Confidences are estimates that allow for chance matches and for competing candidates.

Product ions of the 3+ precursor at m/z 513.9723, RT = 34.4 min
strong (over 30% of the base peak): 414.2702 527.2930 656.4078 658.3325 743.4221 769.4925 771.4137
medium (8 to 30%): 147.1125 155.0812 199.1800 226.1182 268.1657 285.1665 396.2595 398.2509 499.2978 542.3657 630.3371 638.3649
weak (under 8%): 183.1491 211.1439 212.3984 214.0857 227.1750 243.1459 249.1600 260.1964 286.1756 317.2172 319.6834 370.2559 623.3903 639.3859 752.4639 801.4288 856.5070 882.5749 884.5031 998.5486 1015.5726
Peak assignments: y1 +K = 147.1125, y2 +L = 260.1964, y3 +G = 317.2172, y4 +P = 414.2702, y5 +K = 542.3657, y6 +N = 656.4078, y7 +L = 769.4925, y8 +I = 882.5749, b2 +RQ = 285.1665, b3 +L = 398.2509, b4 +E = 527.2930, b5 +M = 658.3325, b6 +I = 771.4137, b7 +L = 884.5031, b8 +N = 998.5486, y4-H2O = 396.2595, y6-NH3 = 639.3859, y7-NH3 = 752.4639, a3 = 370.2559, a4 = 499.2978, a5 = 630.3371, a6 = 743.4221, a7 = 856.5070, internal PG = 155.0812, internal IL-CO = 199.1800, internal IL = 227.1750, internal NK = 243.1459, internal PGL = 268.1657
Sequence: RQLEMILNKPGLK, very strong
Modified residues: none
Chemical formula: C68H122N20O18S
Monoisotopic mass: 1538.8967 Da
Mass error: -1.0 ppm
Matched intensity: 89%
Cleavages seen: 11 of 12
Order not shown by the fragments: R1-Q2

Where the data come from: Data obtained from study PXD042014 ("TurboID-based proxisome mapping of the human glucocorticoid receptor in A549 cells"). The sample analysed here came from Homo sapiens. Recorded for this sample: strain: A549; material: cells; extract: streptavidin pull-down of biotinylated proteins. Digest: trypsin. Precursors were fragmented using HCD; instrument: Q Exactive HF.